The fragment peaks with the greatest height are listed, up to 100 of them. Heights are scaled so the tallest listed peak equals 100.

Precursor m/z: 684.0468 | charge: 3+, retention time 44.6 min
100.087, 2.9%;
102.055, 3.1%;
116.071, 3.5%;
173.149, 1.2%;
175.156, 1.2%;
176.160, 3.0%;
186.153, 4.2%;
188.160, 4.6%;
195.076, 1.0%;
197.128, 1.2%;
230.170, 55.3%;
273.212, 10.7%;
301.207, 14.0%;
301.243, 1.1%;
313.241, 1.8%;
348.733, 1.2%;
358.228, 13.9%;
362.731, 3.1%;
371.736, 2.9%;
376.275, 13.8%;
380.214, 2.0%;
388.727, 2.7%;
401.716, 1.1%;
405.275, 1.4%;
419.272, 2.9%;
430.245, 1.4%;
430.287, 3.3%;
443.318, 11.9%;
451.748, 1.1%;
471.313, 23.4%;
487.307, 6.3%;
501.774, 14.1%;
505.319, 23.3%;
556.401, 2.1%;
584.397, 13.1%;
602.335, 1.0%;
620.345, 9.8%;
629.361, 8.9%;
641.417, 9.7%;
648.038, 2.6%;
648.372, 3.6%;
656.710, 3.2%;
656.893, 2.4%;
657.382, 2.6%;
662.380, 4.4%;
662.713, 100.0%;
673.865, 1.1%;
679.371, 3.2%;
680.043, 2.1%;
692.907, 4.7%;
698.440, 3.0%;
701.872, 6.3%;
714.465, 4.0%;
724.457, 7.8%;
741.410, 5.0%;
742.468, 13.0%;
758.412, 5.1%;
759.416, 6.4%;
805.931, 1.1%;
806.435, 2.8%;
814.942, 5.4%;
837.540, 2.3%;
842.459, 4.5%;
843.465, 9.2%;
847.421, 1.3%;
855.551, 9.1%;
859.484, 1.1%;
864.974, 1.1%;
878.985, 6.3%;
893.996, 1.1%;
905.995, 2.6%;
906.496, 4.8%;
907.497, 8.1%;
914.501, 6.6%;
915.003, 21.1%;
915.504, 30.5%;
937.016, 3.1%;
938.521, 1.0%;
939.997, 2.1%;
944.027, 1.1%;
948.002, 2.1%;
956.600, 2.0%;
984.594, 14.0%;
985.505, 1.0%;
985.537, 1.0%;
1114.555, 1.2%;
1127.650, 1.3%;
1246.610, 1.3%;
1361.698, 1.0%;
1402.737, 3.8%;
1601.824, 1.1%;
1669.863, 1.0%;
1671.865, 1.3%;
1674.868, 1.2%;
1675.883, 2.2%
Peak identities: 376.275: y1 | 505.319: y2 | 620.345: y3 | 388.727: y4²⁺ | 301.207: b1 | 358.228: b2 | 471.313: b3 | 584.397: b4 | 641.417: b5 | 742.468: b6 | 855.551: b7 | 984.594: b8 | 1127.650: b9 | 1674.868: b13 | 487.307: y2-H2O | 602.335: y3-H2O | 759.416: y4-NH3 | 380.214: y4-NH3²⁺ | 859.484: y5-CH4SO | 1402.737: y10-CH4SO | 1675.883: y12-NH3 | 724.457: b6-H2O | 837.540: b7-H2O | 273.212: a1 | 443.318: a3 | 556.401: a4 | 956.600: a8 | 662.713: precursor-CH4SO³⁺ | 102.055: immonium E | 230.170: whole tag
Best hit: [TMT6plex]-AGLLGTLEE[Methyl]M[Oxidation]RDEK[TMT6plex] (prob. 80%); alternatively [TMT6plex]-AGLLGTLE[Methyl]EM[Oxidation]RDEK[TMT6plex] (prob. 5%)
Localization is not certain.
Source protein: Myosin-4 (Myh4, Q5SX39)
Residues: 771-784
Taxon: Mus musculus

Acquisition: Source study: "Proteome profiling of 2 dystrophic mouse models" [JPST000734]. Sample species: Mus musculus. Protease: trypsin. Precursors were fragmented using HCD; instrument: Q Exactive.